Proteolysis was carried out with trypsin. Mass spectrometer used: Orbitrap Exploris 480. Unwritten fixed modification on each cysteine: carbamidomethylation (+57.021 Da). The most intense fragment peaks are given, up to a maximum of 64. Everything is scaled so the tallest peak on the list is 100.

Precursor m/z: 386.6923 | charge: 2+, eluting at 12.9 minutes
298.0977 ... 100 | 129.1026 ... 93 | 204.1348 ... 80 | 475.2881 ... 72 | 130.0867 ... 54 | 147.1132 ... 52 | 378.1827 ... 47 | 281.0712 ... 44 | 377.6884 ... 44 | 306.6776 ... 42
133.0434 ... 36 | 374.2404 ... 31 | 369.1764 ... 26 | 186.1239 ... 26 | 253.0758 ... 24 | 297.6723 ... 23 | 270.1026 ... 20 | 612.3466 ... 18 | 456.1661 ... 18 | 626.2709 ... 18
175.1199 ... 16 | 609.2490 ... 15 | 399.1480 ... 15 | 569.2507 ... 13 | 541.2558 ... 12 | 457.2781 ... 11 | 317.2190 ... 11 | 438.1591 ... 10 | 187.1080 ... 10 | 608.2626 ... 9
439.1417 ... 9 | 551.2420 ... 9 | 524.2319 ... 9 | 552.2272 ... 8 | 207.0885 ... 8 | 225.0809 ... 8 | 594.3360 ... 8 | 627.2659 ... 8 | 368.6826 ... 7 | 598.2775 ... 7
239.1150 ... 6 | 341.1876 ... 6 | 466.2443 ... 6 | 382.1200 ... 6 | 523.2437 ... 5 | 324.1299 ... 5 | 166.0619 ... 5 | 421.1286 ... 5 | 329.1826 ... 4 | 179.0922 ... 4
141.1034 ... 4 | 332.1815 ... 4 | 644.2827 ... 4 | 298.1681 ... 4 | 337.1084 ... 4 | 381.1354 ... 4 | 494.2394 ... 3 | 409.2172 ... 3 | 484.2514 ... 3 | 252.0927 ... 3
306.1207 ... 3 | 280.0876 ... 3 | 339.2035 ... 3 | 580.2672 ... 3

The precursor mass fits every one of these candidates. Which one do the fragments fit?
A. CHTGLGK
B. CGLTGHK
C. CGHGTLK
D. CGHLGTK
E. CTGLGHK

Which one? A, CHTGLGK. For the b and y ions, the match counts are 12 for A, 5 for B, 4 for C, 4 for D and 5 for E.

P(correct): 99%
Peak annotations: 129.1026 [y1-H2O] | 130.0867 [y1-NH3] | 133.0434 [a1] | 147.1132 [y1] | 186.1239 [y2-H2O] | 187.1080 [y2-NH3] | 204.1348 [y2] | 239.1150 [int(HT)] | 270.1026 [a2] | 280.0876 [b2-H2O] | 297.6723 [y6-H2O 2+] | 298.0977 [b2] | 306.6776 [y6 2+] | 317.2190 [y3] | 329.1826 [int(TGLG)] | 374.2404 [y4] | 377.6884 [precursor-H2O 2+] | 378.1827 [precursor-NH3 2+] | 381.1354 [b3-H2O] | 399.1480 [b3] | 409.2172 [int(HTGL)] | 438.1591 [b4-H2O] | 456.1661 [b4] | 457.2781 [y5-H2O] | 475.2881 [y5] | 541.2558 [a5] | 551.2420 [b5-H2O] | 569.2507 [b5] | 594.3360 [y6-H2O] | 598.2775 [a6] | 608.2626 [b6-H2O] | 612.3466 [y6] | 626.2709 [b6]